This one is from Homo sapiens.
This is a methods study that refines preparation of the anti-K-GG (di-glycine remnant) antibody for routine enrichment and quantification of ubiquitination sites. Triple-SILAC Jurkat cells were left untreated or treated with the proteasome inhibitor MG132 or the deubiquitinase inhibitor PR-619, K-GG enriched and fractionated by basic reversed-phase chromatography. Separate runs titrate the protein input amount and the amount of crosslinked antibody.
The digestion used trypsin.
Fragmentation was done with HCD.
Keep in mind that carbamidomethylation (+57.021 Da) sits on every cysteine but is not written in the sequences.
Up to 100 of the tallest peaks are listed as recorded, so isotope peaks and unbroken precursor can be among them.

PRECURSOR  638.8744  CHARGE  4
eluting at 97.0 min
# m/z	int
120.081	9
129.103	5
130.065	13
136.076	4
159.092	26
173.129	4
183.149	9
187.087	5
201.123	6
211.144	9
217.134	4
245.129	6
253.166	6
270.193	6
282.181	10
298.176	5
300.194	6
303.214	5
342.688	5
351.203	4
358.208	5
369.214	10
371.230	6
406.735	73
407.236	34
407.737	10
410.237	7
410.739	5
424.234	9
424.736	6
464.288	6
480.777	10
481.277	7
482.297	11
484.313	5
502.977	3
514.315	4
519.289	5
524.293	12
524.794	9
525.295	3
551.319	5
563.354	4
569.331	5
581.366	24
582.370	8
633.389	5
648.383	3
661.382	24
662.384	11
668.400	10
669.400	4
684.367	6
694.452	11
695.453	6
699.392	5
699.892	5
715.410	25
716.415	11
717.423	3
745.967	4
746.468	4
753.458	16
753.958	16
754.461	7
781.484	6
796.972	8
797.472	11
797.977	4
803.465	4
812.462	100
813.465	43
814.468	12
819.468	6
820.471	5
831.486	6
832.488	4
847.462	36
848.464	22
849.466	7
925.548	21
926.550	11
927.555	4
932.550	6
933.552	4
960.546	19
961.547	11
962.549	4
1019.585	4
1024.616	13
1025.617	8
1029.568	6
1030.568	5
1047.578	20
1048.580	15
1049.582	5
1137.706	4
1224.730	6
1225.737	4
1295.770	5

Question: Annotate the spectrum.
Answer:
  120.08 immonium F
  129.10 y1-H2O
  159.09 immonium W
  173.13 int(LS-CO)
  183.15 int(PL-CO)
  201.12 int(LS)
  211.14 int(PL)
  217.13 int(PF-CO)
  245.13 int(PF)
  253.17 b2-NH3
  270.19 b2
  282.18 int(PLA)
  298.18 int(LSP)
  300.19 int(SLV)
  303.21 y2
  358.21 y6++
  369.21 int(SPLA)
  371.23 int(ASLV)
  406.74 y7++
  407.24 y7++ iso1
  407.74 y7++ iso2
  424.23 b6++
  424.74 b6++ iso1
  480.78 b7++
  481.28 b7++ iso1
  482.30 int(PLASL)
  514.32 b4
  519.29 y4
  524.29 b8++
  524.79 b8++ iso1
  525.30 b8++ iso2
  581.37 int(PLASLV)
  582.37 int(PLASLV) iso1
  633.39 a5
  648.38 y12++
  661.38 b5
  662.38 b5 iso1
  699.39 b12-H2O++
  699.89 b12-H2O++ iso1
  715.41 y6
  716.42 y6 iso1
  717.42 y6 iso2
  753.46 y14++
  753.96 y14++ iso1
  754.46 y14++ iso2
  796.97 y15++
  797.47 y15++ iso1
  797.98 y15++ iso2
  812.46 y7
  813.47 y7 iso1
  814.47 y7 iso2
  819.47 a6
  820.47 a6 iso1
  847.46 b6
  848.46 b6 iso1
  849.47 b6 iso2
  925.55 y8
  926.55 y8 iso1
  927.56 y8 iso2
  932.55 a7
  933.55 a7 iso1
  960.55 b7
  961.55 b7 iso1
  962.55 b7 iso2
  1019.59 a8
  1024.62 y9
  1025.62 y9 iso1
  1029.57 b8-H2O
  1030.57 b8-H2O iso1
  1047.58 b8
  1048.58 b8 iso1
  1049.58 b8 iso2
  1137.71 y10
  1224.73 y11
  1225.74 y11 iso1
  1295.77 y12

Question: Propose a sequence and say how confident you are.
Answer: LRPFFWLSPLASLVIPPVTDRK (confidence 99%)

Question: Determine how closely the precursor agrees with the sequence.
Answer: The deviation from the calculated m/z of 638.8742 is +0.2 ppm.

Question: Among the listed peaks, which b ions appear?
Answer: b2, b4, b5, b6, b7 and b8.

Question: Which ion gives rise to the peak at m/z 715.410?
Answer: m/z 715.410 corresponds to y6, i.e. the last 6 residues (PVTDRK), charge 1+.